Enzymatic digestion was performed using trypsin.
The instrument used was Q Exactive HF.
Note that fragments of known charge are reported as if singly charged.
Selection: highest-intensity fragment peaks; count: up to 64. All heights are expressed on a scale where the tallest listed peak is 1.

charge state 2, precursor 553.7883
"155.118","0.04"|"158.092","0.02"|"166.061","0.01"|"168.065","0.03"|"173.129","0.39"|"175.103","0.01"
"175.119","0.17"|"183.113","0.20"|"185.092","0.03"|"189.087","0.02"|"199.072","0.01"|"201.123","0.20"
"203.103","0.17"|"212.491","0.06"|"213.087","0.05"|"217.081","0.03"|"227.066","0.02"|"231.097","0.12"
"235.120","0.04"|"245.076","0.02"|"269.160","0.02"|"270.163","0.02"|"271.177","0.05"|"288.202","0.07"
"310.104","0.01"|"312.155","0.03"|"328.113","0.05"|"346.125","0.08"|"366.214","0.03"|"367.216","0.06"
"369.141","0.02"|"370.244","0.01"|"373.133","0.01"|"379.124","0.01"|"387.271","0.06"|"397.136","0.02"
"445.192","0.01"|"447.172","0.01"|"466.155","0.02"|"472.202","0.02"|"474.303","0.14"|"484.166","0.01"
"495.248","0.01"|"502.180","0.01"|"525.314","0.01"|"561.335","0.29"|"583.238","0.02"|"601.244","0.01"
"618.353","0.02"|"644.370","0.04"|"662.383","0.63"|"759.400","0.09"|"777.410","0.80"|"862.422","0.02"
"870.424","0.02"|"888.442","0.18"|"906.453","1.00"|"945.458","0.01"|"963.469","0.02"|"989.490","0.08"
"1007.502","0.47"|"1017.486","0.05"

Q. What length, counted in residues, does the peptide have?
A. Residues: 10.

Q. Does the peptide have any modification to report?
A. Negative.

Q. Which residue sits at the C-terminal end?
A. R, arginine.

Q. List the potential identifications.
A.
* VTEDTSSVLR 0.99

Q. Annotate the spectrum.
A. 175.119 [y(1) +R], 288.202 [y(2) +L], 387.271 [y(3) +V], 474.303 [y(4) +S], 561.335 [y(5) +S], 662.383 [y(6) +T], 777.410 [y(7) +D], 906.453 [y(8) +E], 1007.502 [y(9) +T], 201.123 [b(2) +VT], 445.192 [b(4) +ED], 158.092 [y(1)-NH3], 271.177 [y(2)-NH3], 370.244 [y(3)-NH3], 644.370 [y(6)-H2O], 759.400 [y(7)-H2O], 888.442 [y(8)-H2O], 989.490 [y(9)-H2O], 495.248 [y(9)-H2O++], 183.113 [b(2)-H2O], 312.155 [b(3)-H2O], 173.129 [a(2)], 189.087 [internal TS], 199.072 [internal DT-H2O], 203.103 [internal TE-CO], 213.087 [internal TE-H2O], 217.081 [internal DT], 227.066 [internal ED-H2O], 231.097 [internal TE], 245.076 [internal ED], 328.113 [internal TED-H2O], 346.125 [internal TED], 447.172 [internal TEDT]

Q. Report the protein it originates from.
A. Propionyl-CoA carboxylase alpha chain, mitochondrial (PCCA, P05165), residues 654 to 663.

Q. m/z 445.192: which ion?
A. Ion: b(4). m/z: 445.192. Corresponds to the first 4 residues (VTED), charge 1+.